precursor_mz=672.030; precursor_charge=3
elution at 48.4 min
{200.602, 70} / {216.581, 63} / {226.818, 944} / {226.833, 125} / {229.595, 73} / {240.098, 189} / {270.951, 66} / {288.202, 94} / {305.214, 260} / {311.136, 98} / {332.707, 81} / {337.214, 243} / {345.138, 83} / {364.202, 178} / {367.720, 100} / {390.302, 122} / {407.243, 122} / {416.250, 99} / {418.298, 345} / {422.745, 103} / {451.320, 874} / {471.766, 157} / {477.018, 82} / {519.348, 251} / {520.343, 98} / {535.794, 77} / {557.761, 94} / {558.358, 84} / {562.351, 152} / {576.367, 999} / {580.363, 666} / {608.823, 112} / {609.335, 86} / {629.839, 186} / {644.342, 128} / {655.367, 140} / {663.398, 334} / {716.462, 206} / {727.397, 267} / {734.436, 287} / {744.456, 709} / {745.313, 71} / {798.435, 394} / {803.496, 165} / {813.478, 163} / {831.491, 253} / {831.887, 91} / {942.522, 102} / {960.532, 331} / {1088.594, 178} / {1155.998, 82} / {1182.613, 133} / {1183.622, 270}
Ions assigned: 451.32 y1 +K[TMTpro]; 580.36 y2 +E; 727.40 y3 +M[Oxidation]; 364.20 y3^2; 798.44 y4 +A; 418.30 b1 +[TMTpro]-L; 519.35 b2 +T; 576.37 b3 +G; 744.46 b5 +PA; 831.49 b6 +S; 960.53 b7 +E; 1088.59 b8 +Q; 562.35 y2-H2O; 663.40 y3-CH4SO; 734.44 y4-CH4SO; 558.36 b3-H2O; 813.48 b6-H2O; 942.52 b7-H2O; 390.30 a1; 716.46 a5; 803.50 a6; 345.14 int. SEQ; 305.21 whole tag
Proposed peptide: [TMTpro]-LTGPASEQQAM[Oxidation]EK[TMTpro]
Reliability: 0.99
Chemical formula: C73[13C]14H146N18[15N]4O29S; Theoretical neutral mass: 2013.0698 Da; Intensity explained: 63%; Bonds covered: 11 of 12; Neutral mass: 2013.068 Da; Residues whose order the peaks leave open: P4-A5

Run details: The protein sample was treated with trypsin for digestion. The instrument used was Orbitrap Fusion Lumos.